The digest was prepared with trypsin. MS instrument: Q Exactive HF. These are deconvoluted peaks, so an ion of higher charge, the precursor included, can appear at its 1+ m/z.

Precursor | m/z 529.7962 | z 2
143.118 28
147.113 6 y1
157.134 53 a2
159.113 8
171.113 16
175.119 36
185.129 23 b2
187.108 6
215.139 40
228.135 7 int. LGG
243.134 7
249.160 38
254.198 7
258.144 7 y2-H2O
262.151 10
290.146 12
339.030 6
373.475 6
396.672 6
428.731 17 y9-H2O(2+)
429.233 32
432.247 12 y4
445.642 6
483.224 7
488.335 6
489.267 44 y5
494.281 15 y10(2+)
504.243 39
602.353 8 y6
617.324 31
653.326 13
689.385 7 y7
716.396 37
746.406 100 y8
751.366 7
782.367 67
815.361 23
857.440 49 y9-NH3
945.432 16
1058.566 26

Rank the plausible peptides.
ALQGSLGGVEK, probability 0.99